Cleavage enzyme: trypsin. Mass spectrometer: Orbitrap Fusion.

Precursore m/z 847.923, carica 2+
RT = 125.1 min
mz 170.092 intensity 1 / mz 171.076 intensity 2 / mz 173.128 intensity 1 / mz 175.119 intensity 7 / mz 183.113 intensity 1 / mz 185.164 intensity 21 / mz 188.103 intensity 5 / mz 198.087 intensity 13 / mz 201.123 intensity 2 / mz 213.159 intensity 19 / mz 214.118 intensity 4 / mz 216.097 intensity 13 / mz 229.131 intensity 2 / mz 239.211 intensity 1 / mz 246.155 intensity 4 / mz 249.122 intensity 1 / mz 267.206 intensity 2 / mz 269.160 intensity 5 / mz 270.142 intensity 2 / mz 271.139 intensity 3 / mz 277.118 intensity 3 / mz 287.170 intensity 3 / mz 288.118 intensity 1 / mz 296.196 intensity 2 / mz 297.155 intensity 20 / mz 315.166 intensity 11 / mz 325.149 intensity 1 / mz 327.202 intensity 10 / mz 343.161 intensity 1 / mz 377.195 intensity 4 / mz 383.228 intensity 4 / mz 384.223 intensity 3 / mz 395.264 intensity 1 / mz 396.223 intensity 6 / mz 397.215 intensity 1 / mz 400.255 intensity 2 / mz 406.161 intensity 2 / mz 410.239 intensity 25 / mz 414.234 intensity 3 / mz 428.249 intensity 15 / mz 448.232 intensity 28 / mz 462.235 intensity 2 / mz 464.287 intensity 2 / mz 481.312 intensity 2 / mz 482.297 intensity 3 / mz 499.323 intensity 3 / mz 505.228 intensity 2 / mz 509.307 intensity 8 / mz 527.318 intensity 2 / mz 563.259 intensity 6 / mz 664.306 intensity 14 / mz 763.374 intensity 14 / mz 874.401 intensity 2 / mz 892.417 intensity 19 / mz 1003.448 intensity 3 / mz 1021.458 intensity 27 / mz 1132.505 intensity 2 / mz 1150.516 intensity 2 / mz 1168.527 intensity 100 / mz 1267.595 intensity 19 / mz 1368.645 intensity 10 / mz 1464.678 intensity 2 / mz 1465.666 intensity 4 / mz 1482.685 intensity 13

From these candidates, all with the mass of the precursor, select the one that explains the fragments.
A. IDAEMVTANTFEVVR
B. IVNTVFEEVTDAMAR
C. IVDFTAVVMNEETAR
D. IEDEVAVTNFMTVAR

Answer: B

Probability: 0.99
Assigned peaks:
mz,ion
1168.527,y10
448.232,y4
1021.458,y9
410.239,b4-H2O
185.164,a2
297.155,internal-VNT-H2O
213.159,b2
892.417,y8
1267.595,y11
428.249,b4
763.374,y7
664.306,y6
1482.685,y13
216.097,internal-NT
198.087,internal-NT-H2O
315.166,internal-VNT
327.202,b3
1368.645,y12
509.307,b5-H2O
175.119,y1
563.259,y5
188.103,internal-NT-CO
246.155,y2
377.195,y3
214.118,internal-VN
1465.666,y13-NH3
277.118,internal-FE
1003.448,y9-H2O
414.234,internal-VNTV
499.323,a5
406.161,internal-FEE
874.401,y8-H2O
1150.516,y10-H2O
527.318,b5
400.255,a4
201.123,internal-TV
1464.678,y13-H2O
462.235,internal-NTVF
505.228,internal-VFEE
229.131,y2-NH3
183.113,internal-TV-H2O
249.122,internal-FE-CO
173.128,internal-TV-CO
288.118,internal-TDA